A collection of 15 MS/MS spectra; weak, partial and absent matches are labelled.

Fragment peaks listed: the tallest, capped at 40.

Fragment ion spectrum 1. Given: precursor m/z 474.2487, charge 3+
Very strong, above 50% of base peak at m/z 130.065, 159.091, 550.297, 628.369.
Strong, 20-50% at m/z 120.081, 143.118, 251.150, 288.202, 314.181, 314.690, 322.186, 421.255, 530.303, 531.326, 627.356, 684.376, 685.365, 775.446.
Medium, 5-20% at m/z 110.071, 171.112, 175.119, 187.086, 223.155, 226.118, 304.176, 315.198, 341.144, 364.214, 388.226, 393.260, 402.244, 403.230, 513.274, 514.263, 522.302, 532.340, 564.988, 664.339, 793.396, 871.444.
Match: HLAVEWGPQNIR as its M+1 isotope
Confidence: 0.75
Other possibilities: HLAVEWGPQN[Deamidated]IR, probability 0.10
Species: Homo sapiens
Measured neutral mass: 1419.724 Da (M+1 peak)
Assigned peaks under the best match:
imm. H 110.07
internal AV-CO 143.12
imm. W 159.09
internal AV 171.11
y1 175.12
a2 223.16
internal PQ 226.12
b2 251.15
y2 288.20
b3-H2O 304.18
y5^2+ 314.18
b3 322.19
a4 393.26
y3 402.24
b4 421.26
y4-NH3 513.27
a5 522.30
y4 530.30
b5 550.30
y5 627.36
y6 684.38
b7 793.40

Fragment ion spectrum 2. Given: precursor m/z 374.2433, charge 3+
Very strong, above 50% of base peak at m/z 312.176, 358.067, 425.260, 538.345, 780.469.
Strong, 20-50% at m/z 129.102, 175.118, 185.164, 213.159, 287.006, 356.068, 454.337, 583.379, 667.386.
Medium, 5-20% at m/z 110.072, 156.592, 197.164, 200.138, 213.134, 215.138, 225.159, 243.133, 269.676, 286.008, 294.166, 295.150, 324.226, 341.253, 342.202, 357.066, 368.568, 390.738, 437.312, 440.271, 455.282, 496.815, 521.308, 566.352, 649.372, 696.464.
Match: KLVLEIIHR
Confidence: 0.99
Precursor mass error: -4.2 ppm
Intensity explained: 77%
Species: Homo sapiens
Measured neutral mass: 1119.708 Da
Assigned peaks:
imm. H 110.07
y2^2+ 156.59
y1 175.12
internal LV-CO 185.16
y3^2+ 213.13
internal LV 213.16
internal LE-CO 215.14
b2-NH3 225.16
internal LE 243.13
y4^2+ 269.68
y2-H2O 294.17
y2-NH3 295.15
y2 312.18
b3-NH3 324.23
b3 341.25
internal VLE 342.20
prec-NH3^3+ 368.57
y6^2+ 390.74
y3 425.26
b4-NH3 437.31
y7^2+ 440.27
b4 454.34
internal LVLE 455.28
y8^2+ 496.82
y4 538.35
b5-NH3 566.35
b5 583.38
y5-H2O 649.37
y5 667.39
b6 696.46
y6 780.47

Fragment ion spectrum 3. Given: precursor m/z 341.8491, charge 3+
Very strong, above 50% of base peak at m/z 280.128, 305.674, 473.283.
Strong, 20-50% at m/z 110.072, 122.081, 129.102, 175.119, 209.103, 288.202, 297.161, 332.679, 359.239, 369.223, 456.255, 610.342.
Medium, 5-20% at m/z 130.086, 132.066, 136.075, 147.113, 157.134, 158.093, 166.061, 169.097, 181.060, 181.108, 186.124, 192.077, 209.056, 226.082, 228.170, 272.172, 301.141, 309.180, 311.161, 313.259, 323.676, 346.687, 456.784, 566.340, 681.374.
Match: ENVAHNALR
Confidence: 0.99
Precursor mass error: -0.3 ppm
Intensity explained: 61%
Species: Homo sapiens
Measured neutral mass: 1022.525 Da
Assigned peaks:
imm. H 110.07
y1-NH3 158.09
y1 175.12
internal AH-CO 181.11
internal AH 209.10
b2-H2O 226.08
y2 288.20
y5-NH3^2+ 297.16
y5^2+ 305.67
y6-NH3^2+ 332.68
y3 359.24
y4-NH3 456.26
y4 473.28
y5 610.34
y6 681.37

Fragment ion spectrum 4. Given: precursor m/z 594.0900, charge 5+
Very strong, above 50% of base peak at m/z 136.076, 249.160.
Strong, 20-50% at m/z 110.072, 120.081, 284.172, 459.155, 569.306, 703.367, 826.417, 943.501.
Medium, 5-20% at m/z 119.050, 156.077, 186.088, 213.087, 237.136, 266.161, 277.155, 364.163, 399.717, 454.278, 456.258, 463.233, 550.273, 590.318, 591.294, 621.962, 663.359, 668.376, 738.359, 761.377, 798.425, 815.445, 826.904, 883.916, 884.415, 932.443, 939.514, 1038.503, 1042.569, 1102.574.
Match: YIANLGHGLYPDMDPEHVGAFVDAVHK as its M+1 isotope
Confidence: 0.70
Other possibilities: YIAN[Deamidated]LGHGLYPDMDPEHVGAFVDAVHK, probability 0.15
The extra dalton could be deamidation or an isotope peak.
Species: Homo sapiens
Measured neutral mass: 2965.414 Da (M+1 peak)
Assigned peaks under the best match:
imm. H 110.07
imm. F 120.08
imm. Y 136.08
internal AN 186.09
internal PD 213.09
internal HV 237.14
a2 249.16
y2-H2O 266.16
b2 277.16
y2 284.17
internal PEH 364.16
y4 454.28
internal PDMD 459.16
internal PEHV 463.23
y5 569.31
y11^2+ 590.32
internal PEHVGA 591.29
y17^3+ 621.96
y6 668.38
y13^2+ 703.37
a8 798.43
y7 815.45
b8 826.42
y16^2+ 883.92
y16^2+ 13C 884.42
y17^2+ 932.44
b9 939.51
y9 943.50
y10 1042.57
b10 1102.57

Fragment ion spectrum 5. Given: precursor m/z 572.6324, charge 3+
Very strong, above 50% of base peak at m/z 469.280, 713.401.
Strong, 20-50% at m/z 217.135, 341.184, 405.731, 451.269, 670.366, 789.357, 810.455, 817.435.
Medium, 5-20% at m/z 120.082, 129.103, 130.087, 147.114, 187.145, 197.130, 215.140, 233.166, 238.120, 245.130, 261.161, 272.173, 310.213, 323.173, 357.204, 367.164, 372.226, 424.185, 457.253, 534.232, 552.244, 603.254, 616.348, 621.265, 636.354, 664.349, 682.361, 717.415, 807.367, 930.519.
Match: GPGPDGAPASVPPFPPGAK
Confidence: 0.99
Precursor mass error: +4.4 ppm
Intensity explained: 64%
Species: Homo sapiens
Measured neutral mass: 1714.875 Da
Assigned peaks:
imm. F 120.08
y1-H2O 129.10
y1-NH3 130.09
y1 147.11
internal VP 197.13
internal PF-CO 217.14
internal PF 245.13
internal PPGA 323.17
y7^2+ 357.20
internal PGPD 367.16
y4 372.23
y8^2+ 405.73
b5 424.19
y5 469.28
b7-H2O 534.23
b7 552.24
y6 616.35
y7 713.40
b10-H2O 789.36
b10 807.37
y8 810.46

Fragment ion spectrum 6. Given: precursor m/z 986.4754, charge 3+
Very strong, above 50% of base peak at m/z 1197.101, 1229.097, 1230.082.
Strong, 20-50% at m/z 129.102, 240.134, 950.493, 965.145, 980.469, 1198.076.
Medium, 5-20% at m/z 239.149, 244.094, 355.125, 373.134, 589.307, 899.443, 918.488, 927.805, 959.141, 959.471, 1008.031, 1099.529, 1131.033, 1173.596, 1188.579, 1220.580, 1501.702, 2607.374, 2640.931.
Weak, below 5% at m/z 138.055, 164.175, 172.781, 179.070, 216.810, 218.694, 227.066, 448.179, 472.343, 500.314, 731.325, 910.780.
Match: EDQKPVMDDQRDLISNNEQLPM[Oxidation]LGR
Confidence: 0.60
Measured neutral mass: 2956.404 Da
Assigned peaks:
b2-H2O 227.07
b3-H2O 355.13
b3 373.13
y5 589.31
y16-CH4SO^2+ 918.49
y16^2+ 950.49
prec-CH4SO^3+ 965.15
prec-H2O^3+ 980.47
y19^2+ 1131.03
y21-CH4SO^2+ 1197.10
y21-NH3^2+ 1220.58
y21^2+ 1229.10

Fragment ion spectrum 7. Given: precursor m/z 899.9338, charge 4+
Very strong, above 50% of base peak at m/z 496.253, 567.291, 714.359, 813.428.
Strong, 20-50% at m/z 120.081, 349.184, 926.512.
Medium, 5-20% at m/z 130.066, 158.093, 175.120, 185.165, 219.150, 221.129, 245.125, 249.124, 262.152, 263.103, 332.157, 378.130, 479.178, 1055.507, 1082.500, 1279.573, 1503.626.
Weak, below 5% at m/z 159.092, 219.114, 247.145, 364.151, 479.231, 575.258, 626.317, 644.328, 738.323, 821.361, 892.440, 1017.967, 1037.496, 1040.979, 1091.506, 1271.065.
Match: EASDKLTFYPPHQDYTWTFDDIIVFAFSSR
Confidence: 0.90
Precursor mass error: +3.5 ppm
Intensity explained: 92%
Species: Homo sapiens
Measured neutral mass: 3595.706 Da
Assigned peaks:
imm. F 120.08
y1-NH3 158.09
imm. W 159.09
y1 175.12
internal FA 219.11
internal VF-CO 219.15
internal TF-CO 221.13
y2-NH3 245.13
internal VF 247.15
internal TF 249.12
y2 262.15
internal FD 263.10
y3-NH3 332.16
y3 349.18
internal TFD 364.15
internal FDD 378.13
internal TFDD 479.18
y4-NH3 479.23
y4 496.25
y5 567.29
internal PPHQD 575.26
b6-H2O 626.32
b6 644.33
y6 714.36
internal PPHQDY 738.32
y7 813.43
b8 892.44
y8 926.51
b9-H2O 1037.50
b9 1055.51
b18-NH3^2+ 1082.50
b21^2+ 1279.57

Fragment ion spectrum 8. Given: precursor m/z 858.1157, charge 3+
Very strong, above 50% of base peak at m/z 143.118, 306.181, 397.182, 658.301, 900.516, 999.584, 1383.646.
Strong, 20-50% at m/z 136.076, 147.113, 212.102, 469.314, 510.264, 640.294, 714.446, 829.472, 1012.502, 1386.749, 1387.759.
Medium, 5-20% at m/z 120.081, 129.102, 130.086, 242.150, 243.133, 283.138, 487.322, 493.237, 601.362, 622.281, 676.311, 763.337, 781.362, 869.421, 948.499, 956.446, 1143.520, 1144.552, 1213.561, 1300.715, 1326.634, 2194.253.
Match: GTSTETVPNANISGGSVVADLNGLAVK as its M+1 isotope
Confidence: 0.90
Intensity explained: 56%
Species: Homo sapiens
Measured neutral mass: 2571.325 Da (M+1 peak)
Assigned peaks:
y1-H2O 129.10
y1-NH3 130.09
y1 147.11
internal GLA 242.15
internal PNA 283.14
internal PNAN 397.18
y5 487.32
internal PNANI 510.26
y6 601.36
b7-H2O 658.30
b7 676.31
y7 714.45
y8 829.47
y9 900.52
y20^2+ 948.50
y10 999.58
y15 1386.75
y15 13C 1387.76

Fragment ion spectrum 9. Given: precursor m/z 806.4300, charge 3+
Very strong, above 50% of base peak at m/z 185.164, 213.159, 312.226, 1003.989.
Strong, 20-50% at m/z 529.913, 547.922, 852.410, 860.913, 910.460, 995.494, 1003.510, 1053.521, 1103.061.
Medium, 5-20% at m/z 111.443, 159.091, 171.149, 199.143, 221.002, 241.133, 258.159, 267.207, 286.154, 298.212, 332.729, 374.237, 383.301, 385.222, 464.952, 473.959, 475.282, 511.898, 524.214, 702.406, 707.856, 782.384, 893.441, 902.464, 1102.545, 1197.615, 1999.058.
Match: IVVVWVGTNNHGHTAEQVTGGIK as its M+1 isotope
Confidence: 0.65
Other possibilities: IVVVWVGTN[Deamidated]NHGHTAEQVTGGIK, probability 0.10; IVVVWVGTNN[Deamidated]HGHTAEQVTGGIK, probability 0.10
Species: Homo sapiens
Measured neutral mass: 2416.268 Da (M+1 peak)
Assigned peaks under the best match:
imm. W 159.09
internal VV-CO 171.15
a2 185.16
internal VV 199.14
b2 213.16
internal VW-CO 258.16
internal VW 286.15
internal VVV 298.21
b3 312.23
y4 374.24
internal VVW 385.22
y5 475.28
y7 702.41
y17-NH3^2+ 852.41
y17^2+ 860.91
y18^2+ 910.46
y21^2+ 1102.55
y12 1197.62

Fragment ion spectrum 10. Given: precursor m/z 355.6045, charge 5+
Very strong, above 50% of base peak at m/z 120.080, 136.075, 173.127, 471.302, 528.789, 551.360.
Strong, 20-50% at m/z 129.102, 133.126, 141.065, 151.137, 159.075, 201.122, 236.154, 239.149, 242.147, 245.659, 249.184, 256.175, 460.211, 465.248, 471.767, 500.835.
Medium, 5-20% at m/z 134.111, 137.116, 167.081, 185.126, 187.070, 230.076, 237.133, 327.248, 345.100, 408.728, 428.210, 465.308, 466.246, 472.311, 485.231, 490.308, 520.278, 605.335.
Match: VRVYSLNDDLKPAKR
Confidence: 0.90
Precursor mass error: -2.0 ppm
Intensity explained: 52%
Species: Homo sapiens
Measured neutral mass: 1772.986 Da
Assigned peaks:
b2-NH3^2+ 120.08
imm. Y 136.08
internal SL-CO 173.13
internal SL 201.12
internal ND 230.08
y4^2+ 236.15
b2-NH3 239.15
b2 256.18
a3 327.25
internal NDD 345.10
b8-H2O^2+ 465.25
y4 471.30
y8^2+ 471.77
y9-NH3^2+ 520.28
y9^2+ 528.79
b5 605.34

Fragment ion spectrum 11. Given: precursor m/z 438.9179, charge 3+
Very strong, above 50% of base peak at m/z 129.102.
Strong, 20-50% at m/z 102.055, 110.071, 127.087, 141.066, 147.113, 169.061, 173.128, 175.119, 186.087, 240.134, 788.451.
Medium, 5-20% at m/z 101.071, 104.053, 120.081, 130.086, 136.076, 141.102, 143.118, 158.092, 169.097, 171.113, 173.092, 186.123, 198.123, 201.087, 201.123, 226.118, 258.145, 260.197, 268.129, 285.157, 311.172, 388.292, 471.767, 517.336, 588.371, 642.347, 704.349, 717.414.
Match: ANVAK[Carbamyl]AEAEKIK
Confidence: 0.80
Other possibilities: [Carbamyl]-ANVAKAEAEKIK, probability 0.20
The fragments leave the site open.
Species: Homo sapiens
Measured neutral mass: 1313.732 Da
Assigned peaks under the best match:
imm. E 102.06
y1-H2O 129.10
y1-NH3 130.09
y1 147.11
a2 158.09
b2-NH3 169.06
b2 186.09
y2 260.20
b3-NH3 268.13
b3 285.16
y3 388.29
y8-NH3^2+ 471.77
y4 517.34
y5 588.37
y6 717.41
y7 788.45

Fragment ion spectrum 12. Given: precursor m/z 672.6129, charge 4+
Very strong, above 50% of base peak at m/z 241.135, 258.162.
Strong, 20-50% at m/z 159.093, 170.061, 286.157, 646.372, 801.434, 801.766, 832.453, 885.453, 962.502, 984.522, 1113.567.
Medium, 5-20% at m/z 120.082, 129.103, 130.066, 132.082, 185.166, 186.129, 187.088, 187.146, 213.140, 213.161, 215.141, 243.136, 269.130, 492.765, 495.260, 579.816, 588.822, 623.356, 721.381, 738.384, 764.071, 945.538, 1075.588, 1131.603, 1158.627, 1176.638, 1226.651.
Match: WVLETGRLYEITIEVFDKFSNK
Confidence: 0.90
Precursor mass error: +8.1 ppm
Intensity explained: 58%
Species: Homo sapiens
Measured neutral mass: 2686.422 Da
Assigned peaks:
imm. F 120.08
y1-H2O 129.10
imm. W 159.09
internal VL-CO 185.17
internal IT-CO 187.15
internal VL 213.16
internal IT 215.14
internal LE 243.14
a2 258.16
b2 286.16
y8^2+ 492.77
y4 495.26
y5 623.36
y6 738.38
y20^3+ 801.43
y20^3+ 13C 801.77
y7 885.45
y8 984.52
y9 1113.57
y10 1226.65

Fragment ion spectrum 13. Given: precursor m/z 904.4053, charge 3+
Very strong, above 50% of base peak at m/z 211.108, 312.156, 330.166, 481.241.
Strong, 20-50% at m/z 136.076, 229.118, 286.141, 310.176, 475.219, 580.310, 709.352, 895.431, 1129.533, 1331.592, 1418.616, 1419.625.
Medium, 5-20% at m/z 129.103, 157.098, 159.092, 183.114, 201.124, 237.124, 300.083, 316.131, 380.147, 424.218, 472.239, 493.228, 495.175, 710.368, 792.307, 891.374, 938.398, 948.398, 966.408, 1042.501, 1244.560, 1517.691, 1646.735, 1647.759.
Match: [Acetyl]-SVTYDDSVGVEVSSDSFWEVGNYK
Confidence: 0.99
Precursor mass error: +0.7 ppm
Intensity explained: 90%
Species: Homo sapiens
Measured neutral mass: 2710.194 Da
Assigned peaks:
y1-H2O 129.10
imm. Y 136.08
internal VG 157.10
imm. W 159.09
a2 201.12
b2-H2O 211.11
b2 229.12
internal GVE 286.14
y2 310.18
b3-H2O 312.16
internal WE 316.13
b3 330.17
internal TYD 380.15
y3 424.22
b4-H2O 475.22
y4 481.24
b4 493.23
internal TYDD 495.18
y5 580.31
y6 709.35
b7-H2O 792.31
b8-H2O 891.37
y7 895.43
b9-H2O 948.40
b9 966.41
y8 1042.50
y9 1129.53
y10 1244.56
y11 1331.59
y12 1418.62
y12 13C 1419.63
y13 1517.69
y14 1646.74

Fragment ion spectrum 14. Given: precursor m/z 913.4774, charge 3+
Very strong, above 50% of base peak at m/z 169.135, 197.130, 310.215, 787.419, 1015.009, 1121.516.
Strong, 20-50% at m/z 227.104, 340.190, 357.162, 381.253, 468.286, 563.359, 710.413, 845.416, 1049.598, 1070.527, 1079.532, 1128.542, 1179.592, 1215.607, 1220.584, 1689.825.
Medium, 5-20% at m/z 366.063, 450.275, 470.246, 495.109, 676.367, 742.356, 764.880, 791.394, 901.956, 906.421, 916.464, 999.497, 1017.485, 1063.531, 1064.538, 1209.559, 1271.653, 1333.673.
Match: PVLASIEPELPMQLVSQDDESGQKK
Confidence: 0.99
Precursor mass error: +9.5 ppm
Intensity explained: 77%
Species: Homo sapiens
Measured neutral mass: 2737.410 Da
Assigned peaks:
a2 169.14
b2 197.13
internal EP 227.10
b3 310.22
internal IEP 340.19
internal PMQ 357.16
b4 381.25
b5-H2O 450.28
b5 468.29
internal LPMQ 470.25
b6-H2O 563.36
y6 676.37
b7 710.41
y7 791.39
y15^2+ 845.42
y16^2+ 901.96
y8 906.42
y18^2+ 1015.01
b10 1049.60
y19-H2O^2+ 1070.53
y19^2+ 1079.53
y10 1121.52
y21^2+ 1179.59
y11 1220.58
y23^2+ 1271.65
y12 1333.67
y15 1689.83

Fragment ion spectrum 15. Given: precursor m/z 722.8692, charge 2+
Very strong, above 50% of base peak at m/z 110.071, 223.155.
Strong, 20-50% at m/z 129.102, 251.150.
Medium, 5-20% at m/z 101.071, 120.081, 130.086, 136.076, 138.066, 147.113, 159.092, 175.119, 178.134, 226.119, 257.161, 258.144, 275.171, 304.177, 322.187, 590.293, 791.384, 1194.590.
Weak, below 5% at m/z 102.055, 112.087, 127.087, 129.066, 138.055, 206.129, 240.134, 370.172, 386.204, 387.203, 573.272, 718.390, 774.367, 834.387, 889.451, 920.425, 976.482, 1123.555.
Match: HIAFSGNKWEQK
Confidence: 0.99
Precursor mass error: -1.4 ppm
Intensity explained: 80%
Species: Homo sapiens
Measured neutral mass: 1443.724 Da
Assigned peaks:
imm. Q 101.07
imm. E 102.06
imm. H 110.07
imm. F 120.08
y1-H2O 129.10
y1-NH3 130.09
y1 147.11
imm. W 159.09
a2 223.16
b2 251.15
y2-H2O 257.16
y2-NH3 258.14
y2 275.17
b3-H2O 304.18
b3 322.19
y3-H2O 386.20
y4-NH3 573.27
y4 590.29
y5 718.39
y7 889.45
y8 976.48
y9 1123.56
y10 1194.59

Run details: Biological source: Homo sapiens. The peptides result from digestion with trypsin. Fragmented by HCD.